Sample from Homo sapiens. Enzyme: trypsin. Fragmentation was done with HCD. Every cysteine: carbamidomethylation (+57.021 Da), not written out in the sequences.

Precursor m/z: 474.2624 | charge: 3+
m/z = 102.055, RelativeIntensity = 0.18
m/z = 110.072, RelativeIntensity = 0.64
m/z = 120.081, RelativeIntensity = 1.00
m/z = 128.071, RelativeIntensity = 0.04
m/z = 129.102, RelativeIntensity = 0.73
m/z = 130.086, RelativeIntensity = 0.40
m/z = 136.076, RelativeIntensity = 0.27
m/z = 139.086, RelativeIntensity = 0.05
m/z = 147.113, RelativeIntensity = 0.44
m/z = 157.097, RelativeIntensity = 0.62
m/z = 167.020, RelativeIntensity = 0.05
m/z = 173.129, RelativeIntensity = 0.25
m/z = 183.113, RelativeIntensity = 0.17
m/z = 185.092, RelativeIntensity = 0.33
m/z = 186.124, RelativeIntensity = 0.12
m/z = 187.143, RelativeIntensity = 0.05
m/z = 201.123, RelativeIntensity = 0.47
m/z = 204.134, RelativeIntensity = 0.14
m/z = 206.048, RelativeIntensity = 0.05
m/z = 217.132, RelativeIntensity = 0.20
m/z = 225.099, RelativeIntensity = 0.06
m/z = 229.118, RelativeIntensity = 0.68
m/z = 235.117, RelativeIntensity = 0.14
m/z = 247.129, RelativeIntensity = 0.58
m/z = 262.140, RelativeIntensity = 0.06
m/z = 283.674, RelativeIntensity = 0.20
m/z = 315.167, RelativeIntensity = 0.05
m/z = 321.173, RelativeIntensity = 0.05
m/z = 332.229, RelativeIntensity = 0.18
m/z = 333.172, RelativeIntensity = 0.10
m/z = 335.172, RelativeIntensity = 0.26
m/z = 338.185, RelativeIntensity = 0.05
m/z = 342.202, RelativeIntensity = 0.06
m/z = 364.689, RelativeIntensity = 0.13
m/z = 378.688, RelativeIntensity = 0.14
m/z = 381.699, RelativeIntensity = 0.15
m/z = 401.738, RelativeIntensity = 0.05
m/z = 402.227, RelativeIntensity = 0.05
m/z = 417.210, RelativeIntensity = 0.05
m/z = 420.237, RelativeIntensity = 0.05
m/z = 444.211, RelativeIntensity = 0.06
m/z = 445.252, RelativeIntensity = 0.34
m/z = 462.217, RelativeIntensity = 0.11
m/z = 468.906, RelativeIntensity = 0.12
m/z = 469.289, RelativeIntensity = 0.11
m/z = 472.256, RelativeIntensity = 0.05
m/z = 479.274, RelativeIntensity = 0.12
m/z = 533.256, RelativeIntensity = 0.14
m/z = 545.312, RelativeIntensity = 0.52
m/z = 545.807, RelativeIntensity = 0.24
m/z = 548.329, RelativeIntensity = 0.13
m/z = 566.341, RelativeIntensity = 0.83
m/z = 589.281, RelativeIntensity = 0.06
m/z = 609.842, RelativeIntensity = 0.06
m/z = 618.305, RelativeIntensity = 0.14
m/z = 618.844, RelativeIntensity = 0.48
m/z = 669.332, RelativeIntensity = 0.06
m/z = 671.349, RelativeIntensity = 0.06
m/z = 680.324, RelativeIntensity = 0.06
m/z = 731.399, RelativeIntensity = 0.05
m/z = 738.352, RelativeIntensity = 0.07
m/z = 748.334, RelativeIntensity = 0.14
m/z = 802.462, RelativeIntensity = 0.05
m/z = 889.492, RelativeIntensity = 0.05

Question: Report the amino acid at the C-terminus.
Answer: K, lysine.

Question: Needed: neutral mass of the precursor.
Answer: A neutral mass of 1419.765 Da follows from (m/z − 1.00728) × 3.

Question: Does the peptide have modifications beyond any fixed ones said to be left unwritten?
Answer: No reportable modification.

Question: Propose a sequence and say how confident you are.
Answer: SPFSLSHVPHGKK
How sure: confident

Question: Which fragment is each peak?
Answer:
m/z 110.072: imm(H)
m/z 120.081: imm(F)
m/z 129.102: y1-H2O
m/z 130.086: y1-NH3
m/z 147.113: y1
m/z 157.097: a2
m/z 173.129: int(SL-CO)
m/z 183.113: int(SL-H2O)
m/z 185.092: b2
m/z 186.124: int(GK)
m/z 201.123: int(SL)
m/z 225.099: int(SH)
m/z 235.117: int(PH)
m/z 283.674: y5++
m/z 332.229: y3
m/z 338.185: int(LSH)
m/z 378.688: b7++
m/z 401.738: y7++
m/z 420.237: int(PHGK)
m/z 445.252: y8++
m/z 469.289: y4
m/z 545.312: y10++
m/z 566.341: y5
m/z 609.842: y11-H2O++
m/z 618.844: y11++
m/z 669.332: int(PFSLSH)
m/z 738.352: b7-H2O
m/z 802.462: y7
m/z 889.492: y8

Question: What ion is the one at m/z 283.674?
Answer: The ion y5++ accounts for m/z 283.674: the last 5 residues (PHGKK), charge 2+.

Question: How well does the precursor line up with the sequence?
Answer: The m/z calculates to 474.2614, so the error is +2.2 ppm.

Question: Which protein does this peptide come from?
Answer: Glycogen [starch] synthase, liver (GYS2, P54840), residues 683 to 695.

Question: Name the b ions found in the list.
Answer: b2 and b7.